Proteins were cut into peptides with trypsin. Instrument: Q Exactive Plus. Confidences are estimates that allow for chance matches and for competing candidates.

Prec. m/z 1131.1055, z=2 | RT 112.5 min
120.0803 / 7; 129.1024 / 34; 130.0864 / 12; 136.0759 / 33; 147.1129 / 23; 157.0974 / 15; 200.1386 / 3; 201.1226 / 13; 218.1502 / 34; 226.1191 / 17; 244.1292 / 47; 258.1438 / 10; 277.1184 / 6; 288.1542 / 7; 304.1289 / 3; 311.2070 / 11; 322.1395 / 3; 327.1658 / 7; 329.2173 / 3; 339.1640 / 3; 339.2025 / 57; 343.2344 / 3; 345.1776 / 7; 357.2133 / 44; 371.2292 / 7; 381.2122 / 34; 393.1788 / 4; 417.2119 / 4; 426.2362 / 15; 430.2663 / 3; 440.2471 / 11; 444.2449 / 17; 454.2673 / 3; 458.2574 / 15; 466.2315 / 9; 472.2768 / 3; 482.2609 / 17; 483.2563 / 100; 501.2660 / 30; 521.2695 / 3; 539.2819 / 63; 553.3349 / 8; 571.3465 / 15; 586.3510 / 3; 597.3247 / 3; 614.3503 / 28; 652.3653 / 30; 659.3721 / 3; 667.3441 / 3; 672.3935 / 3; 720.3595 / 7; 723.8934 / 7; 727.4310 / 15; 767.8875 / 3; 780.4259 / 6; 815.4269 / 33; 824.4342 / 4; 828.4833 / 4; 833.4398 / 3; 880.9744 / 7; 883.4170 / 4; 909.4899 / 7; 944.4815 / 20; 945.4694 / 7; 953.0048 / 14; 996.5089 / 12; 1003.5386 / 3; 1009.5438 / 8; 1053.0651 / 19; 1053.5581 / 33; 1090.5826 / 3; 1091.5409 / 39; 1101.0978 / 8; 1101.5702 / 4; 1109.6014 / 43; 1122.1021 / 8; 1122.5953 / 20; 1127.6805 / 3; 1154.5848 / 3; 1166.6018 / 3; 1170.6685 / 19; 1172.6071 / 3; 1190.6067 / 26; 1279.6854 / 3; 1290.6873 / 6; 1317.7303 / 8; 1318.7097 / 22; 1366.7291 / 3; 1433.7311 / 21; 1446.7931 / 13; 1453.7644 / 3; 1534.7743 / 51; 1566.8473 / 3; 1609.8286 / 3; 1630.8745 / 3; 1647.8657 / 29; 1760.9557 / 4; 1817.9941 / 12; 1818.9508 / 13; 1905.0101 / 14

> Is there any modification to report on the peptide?
Yes. The peptide carries the following: carbamylation on the N-terminus.

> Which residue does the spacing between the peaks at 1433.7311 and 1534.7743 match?
It works out to 101.0432, which fits threonine (T) (residue mass 101.0477).

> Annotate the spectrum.
147.1129: y1 +K, 218.1502: y2 +A, 381.2122: y3 +Y, 482.2609: y4 +T, 539.2819: y5 +G, 652.3653: y6 +I, 815.4269: y7 +Y, 944.4815: y8 +E, 1091.5409: y9 +F, 1190.6067: y10 +V, 1318.7097: y11 +K, 1433.7311: y12 +D, 1534.7743: y13 +T, 767.8875: y13²⁺, 1647.8657: y14 +L, 824.4342: y14²⁺, 1760.9557: y15 +L, 880.9744: y15²⁺, 909.4899: y16²⁺ +G, 1905.0101: y17 +S, 953.0048: y17²⁺, 1009.5438: y18²⁺ +L, 1053.0651: y19²⁺ +S, 157.0974: b1 +(+43.01)-L, 244.1292: b2 +S, 357.2133: b3 +L, 444.2449: b4 +S, 501.2660: b5 +G, 614.3503: b6 +L, 727.4310: b7 +L, 828.4833: b8 +T, 1170.6685: b11 +DKV, 1317.7303: b12 +F, 659.3721: b12²⁺, 1446.7931: b13 +E, 723.8934: b13²⁺, 1609.8286: b14 +Y, 130.0864: y1-NH3, 200.1386: y2-H2O, 201.1226: y2-NH3, 521.2695: y5-H2O, 1172.6071: y10-H2O, 226.1191: b2-H2O, 339.2025: b3-H2O, 426.2362: b4-H2O, 483.2563: b5-H2O, 129.1024: a1, 329.2173: a3, 1122.1021: parent-H2O²⁺, 1122.5953: parent-NH3²⁺, 258.1438: internal LSG, 277.1184: internal FE, 288.1542: internal SLS, 304.1289: internal GTY-H2O, 322.1395: internal GTY, 327.1658: internal TDK-H2O, 345.1776: internal TDK, 371.2292: internal LSGL, 393.1788: internal GTYA, 458.2574: internal LTDK, 120.0803: Imm-F, 136.0759: Imm-Y, 1053.5581: y19²⁺ 13C

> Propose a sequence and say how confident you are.
1) (+43.01)-LSLSGLLTDKVFEYIGTYAK [probable, 90%]